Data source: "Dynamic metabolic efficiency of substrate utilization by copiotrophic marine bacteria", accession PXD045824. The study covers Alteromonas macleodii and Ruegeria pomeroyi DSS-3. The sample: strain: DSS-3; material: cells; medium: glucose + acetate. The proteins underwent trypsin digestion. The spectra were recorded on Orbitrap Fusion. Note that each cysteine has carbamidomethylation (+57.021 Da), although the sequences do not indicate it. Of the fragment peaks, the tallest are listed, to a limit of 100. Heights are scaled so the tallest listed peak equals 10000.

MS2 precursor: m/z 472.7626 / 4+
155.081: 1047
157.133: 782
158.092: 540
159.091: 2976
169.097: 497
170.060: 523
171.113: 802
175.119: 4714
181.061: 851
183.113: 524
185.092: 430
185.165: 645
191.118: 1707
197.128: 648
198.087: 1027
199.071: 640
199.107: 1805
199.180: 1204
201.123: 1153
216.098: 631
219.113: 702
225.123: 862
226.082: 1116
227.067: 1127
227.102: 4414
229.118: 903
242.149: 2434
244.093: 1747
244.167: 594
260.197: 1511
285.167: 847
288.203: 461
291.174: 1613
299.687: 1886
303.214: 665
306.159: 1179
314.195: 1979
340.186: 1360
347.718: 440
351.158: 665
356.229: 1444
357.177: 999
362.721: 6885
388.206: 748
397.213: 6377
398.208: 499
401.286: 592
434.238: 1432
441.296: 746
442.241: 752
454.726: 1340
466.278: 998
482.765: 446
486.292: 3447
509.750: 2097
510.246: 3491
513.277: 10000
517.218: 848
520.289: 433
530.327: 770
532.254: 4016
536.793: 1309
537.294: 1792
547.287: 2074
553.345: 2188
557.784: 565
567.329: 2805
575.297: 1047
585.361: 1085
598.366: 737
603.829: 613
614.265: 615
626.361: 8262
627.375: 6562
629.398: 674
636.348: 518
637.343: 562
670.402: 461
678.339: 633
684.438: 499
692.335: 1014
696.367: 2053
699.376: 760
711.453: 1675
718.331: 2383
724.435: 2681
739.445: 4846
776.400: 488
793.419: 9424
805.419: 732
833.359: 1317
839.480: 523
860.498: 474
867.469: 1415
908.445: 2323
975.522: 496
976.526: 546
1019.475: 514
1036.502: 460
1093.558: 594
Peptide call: AGRLDLLLQDPETYKR
Estimated probability: 99%
Molecular formula: C83H138N24O26 | Precursor error: -0.1 ppm | Share of listed intensity explained: 42% | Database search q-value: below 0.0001 | Species: Ruegeria pomeroyi | Neutral mass: 1887.021 Da
Interpreted peaks: 513.277 (b5), 793.419 (y6), 626.361 (b6), 397.213 (y6++), 739.445 (b7), 175.119 (y1), 510.246 (y8-NH3++), 567.329 (y4), 908.445 (y7), 509.750 (y8-H2O++), 696.367 (y5), 191.118 (b4-NH3++), 711.453 (a7), 454.726 (y7++), 575.297 (y9++), 357.177 (internal LQD), 466.278 (y3), 285.167 (b3), 442.241 (internal GRLD), 388.206 (y6-H2O++), 598.366 (a6), 303.214 (y2), 158.092 (y1-NH3), 1019.475 (y8-NH3), 776.400 (y6-NH3), 1036.502 (y8)